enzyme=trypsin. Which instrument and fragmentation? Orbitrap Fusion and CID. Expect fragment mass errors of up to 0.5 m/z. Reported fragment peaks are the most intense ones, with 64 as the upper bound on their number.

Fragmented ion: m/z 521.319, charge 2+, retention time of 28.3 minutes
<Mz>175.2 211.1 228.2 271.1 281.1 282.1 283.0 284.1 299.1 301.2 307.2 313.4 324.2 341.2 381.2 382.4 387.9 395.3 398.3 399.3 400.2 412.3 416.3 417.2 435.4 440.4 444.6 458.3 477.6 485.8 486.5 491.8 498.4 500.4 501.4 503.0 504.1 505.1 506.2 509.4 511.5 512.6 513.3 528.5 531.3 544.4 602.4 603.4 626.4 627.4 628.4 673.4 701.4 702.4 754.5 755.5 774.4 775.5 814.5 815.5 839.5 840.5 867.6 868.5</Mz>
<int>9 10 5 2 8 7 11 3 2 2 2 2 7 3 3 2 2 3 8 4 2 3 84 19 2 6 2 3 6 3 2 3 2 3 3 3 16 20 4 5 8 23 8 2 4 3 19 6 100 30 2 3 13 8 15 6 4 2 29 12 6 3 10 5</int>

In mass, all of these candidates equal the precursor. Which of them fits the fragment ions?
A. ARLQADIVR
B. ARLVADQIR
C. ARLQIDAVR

B. b and y ions matched: 8 for A, 16 for B and 7 for C.

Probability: 0.99
Marked peaks: y1 = 175.2 | y3 = 416.3 | y4 = 531.3 | y5 = 602.4 | y6 = 701.4 | y7 = 814.5 | y8²⁺ = 485.8 | b2 = 228.2 | b3 = 341.2 | b4 = 440.4 | b5 = 511.5 | b6 = 626.4 | b7 = 754.5 | b8 = 867.6 | y3-H2O = 398.3 | b2-NH3 = 211.1 | b3-NH3 = 324.2 | a3 = 313.4 | p-H2O²⁺ = 512.6 | y3 13C = 417.2 | y5 13C = 603.4 | b6 13C = 627.4 | y6 13C = 702.4 | b7 13C = 755.5 | y7 13C = 815.5 | b8 13C = 868.5